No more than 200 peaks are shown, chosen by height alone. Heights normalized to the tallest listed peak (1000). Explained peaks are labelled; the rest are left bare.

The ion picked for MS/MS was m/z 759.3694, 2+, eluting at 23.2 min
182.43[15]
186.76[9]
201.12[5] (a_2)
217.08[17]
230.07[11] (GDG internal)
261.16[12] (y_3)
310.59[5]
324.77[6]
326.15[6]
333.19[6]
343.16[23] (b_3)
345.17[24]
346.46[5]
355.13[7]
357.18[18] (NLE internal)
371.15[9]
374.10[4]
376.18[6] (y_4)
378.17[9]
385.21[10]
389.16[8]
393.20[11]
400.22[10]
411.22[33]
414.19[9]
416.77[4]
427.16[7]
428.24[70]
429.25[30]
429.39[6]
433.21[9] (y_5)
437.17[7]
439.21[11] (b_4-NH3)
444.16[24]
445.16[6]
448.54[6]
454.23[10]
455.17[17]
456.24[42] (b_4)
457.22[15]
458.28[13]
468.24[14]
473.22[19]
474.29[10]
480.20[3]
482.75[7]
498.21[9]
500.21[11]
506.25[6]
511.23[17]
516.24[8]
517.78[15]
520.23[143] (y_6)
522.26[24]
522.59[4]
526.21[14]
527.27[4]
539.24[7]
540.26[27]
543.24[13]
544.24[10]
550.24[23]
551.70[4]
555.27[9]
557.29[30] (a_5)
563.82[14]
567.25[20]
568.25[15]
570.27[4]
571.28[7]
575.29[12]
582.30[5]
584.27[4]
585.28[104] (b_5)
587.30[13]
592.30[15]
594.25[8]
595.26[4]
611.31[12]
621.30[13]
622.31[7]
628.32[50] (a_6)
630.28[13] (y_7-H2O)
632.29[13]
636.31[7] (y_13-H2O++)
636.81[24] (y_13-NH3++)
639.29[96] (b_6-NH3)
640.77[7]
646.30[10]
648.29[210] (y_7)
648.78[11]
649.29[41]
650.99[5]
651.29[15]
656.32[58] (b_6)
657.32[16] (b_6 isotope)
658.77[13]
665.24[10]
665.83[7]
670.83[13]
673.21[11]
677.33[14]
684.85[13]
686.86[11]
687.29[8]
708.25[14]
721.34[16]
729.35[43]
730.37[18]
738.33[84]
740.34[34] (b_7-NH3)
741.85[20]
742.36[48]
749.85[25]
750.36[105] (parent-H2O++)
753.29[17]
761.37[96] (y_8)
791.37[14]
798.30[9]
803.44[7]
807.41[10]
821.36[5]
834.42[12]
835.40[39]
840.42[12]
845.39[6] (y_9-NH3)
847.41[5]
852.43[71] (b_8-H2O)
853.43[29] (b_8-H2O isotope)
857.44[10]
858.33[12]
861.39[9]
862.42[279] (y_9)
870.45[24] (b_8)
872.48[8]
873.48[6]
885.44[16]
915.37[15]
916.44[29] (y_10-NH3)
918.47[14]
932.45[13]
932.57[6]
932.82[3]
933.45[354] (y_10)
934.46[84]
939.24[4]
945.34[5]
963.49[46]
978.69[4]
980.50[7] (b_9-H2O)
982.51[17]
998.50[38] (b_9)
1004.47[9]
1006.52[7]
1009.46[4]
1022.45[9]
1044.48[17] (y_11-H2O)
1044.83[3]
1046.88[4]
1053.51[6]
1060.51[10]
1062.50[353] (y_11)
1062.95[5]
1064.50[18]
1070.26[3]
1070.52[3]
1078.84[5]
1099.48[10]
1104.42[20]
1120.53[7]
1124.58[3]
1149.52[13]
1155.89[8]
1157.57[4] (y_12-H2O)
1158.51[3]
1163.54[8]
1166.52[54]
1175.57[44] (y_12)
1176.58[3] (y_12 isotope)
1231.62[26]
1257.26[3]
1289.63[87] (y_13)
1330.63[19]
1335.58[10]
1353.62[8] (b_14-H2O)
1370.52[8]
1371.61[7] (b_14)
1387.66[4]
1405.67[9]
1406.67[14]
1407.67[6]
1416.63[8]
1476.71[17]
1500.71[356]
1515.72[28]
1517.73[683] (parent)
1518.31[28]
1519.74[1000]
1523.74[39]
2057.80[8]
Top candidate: LDNLEATIQSGDGGK
Certainty: 0.99
Could also be: none in contention
Modified residues: none; Calculated mass: 1516.7369 Da; Mass error: -8.3 ppm; Bonds covered: 12 of 14; Source protein: Heat shock factor binding protein 1 (PDIGIT_LOCUS14439, A0A9W4USG2); Order not fixed by the main ion series: L1-D2

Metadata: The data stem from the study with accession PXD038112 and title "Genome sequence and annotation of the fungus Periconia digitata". The sample was obtained from Periconia digitata. Peptides were produced with trypsin as the protease. The spectra were recorded on timsTOF Pro.